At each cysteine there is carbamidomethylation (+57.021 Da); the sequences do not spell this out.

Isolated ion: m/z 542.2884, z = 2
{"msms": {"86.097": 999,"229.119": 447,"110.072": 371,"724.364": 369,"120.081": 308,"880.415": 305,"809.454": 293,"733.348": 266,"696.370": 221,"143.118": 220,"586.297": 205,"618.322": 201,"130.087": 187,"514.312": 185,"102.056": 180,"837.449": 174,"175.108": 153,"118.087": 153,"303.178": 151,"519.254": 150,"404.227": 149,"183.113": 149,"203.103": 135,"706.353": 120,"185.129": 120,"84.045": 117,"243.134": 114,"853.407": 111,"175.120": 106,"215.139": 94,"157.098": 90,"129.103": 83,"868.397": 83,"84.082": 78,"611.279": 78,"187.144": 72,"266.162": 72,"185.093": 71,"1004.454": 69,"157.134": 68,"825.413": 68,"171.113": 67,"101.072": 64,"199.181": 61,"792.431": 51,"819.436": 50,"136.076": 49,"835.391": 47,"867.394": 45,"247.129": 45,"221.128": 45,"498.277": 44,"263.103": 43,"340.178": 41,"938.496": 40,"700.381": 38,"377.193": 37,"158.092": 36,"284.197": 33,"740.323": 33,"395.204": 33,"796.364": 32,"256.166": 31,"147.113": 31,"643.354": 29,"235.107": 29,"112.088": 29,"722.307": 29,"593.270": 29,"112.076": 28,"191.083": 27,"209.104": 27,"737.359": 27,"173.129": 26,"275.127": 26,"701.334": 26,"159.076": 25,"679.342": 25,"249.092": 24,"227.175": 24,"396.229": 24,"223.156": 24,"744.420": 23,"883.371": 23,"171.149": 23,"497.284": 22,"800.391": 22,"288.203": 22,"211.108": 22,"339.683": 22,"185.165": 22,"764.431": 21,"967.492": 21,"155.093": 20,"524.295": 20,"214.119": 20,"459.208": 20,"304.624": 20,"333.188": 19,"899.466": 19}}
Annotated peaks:
- 118.087: y1 +V
- 247.129: y2 +E
- 266.162: b2 +HK
- 395.204: b3 +E
- 611.279: b5 +SE
- 724.364: b6 +L
- 837.449: b7 +L
- 229.119: y2-H2O
- 377.193: b3-H2O
- 593.270: b5-H2O
- 706.353: b6-H2O
- 819.436: b7-H2O
- 696.370: a6
- 809.454: a7
- 459.208: int. ESEL
- 84.045: imm. E-H2O
- 84.082: imm. K-NH3
- 86.097: imm. L/I
- 102.056: imm. E
- 110.072: imm. H
Call: HKESELLEV (firm, 99%)
Modified residues: none
Molecular formula: C47H78N12O17
Bond coverage: 6 of 8
From protein: Ribosome-recycling factor (frr, A0ABY3YX93)
Position in protein: 177-185
Taxon: Streptomyces rimosus
Measured neutral mass: 1082.562 Da

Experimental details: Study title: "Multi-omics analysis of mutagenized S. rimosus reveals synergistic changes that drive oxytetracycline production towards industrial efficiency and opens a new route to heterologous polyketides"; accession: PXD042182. This sample is of Streptomyces rimosus subsp. rimosus origin. Sample conditions: material: cells. The protease used was trypsin. Mass spectrometer used: Q Exactive HF. These are deconvoluted peaks, so an ion of higher charge, the precursor included, can appear at its 1+ m/z.